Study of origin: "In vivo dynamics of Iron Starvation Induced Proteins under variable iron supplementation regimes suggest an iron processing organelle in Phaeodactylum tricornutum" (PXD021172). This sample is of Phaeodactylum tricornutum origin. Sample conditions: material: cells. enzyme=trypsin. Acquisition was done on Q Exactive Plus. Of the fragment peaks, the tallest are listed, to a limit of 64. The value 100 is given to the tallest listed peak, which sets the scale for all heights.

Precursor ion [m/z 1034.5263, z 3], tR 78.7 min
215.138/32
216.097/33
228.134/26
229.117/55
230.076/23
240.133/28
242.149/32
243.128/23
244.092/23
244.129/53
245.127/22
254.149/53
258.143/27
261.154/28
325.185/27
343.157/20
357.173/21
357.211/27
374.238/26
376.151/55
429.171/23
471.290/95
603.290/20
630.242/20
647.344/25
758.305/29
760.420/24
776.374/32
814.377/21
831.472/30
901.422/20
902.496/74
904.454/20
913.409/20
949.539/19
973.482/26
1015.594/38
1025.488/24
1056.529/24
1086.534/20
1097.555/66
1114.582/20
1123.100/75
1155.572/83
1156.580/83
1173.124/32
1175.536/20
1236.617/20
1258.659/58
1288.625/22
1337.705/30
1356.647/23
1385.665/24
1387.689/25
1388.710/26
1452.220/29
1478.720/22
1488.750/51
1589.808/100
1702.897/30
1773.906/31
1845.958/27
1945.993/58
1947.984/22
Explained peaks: 647.344 = y5, 760.420 = y6 +L, 831.472 = y7 +A, 902.496 = y8 +A, 1015.594 = y9 +I, 1258.659 = y11 +QD, 1488.750 = y13 +TE, 1589.808 = y14 +T, 1702.897 = y15 +L, 1773.906 = y16 +A, 1945.993 = y18 +TA, 1123.100 = y21++ +SVL, 429.171 = b4, 630.242 = b6 +SN, 758.305 = b7 +Q, 1156.580 = b11, 1114.582 = y21-NH3++, 1478.720 = y28-NH3++, 244.129 = int(TAA), 357.173 = int(QDI), 357.211 = int(LTAA)
Assignment: [Carbamidomethyl]-AANDSNQVSVLTAALTTEQDIAALTNERK, 45%; alternatively AAND[Carbamidomethyl]SNQVSVLTAALTTEQDIAALTNERK, 25%
Precursor neutral mass: 3100.557 Da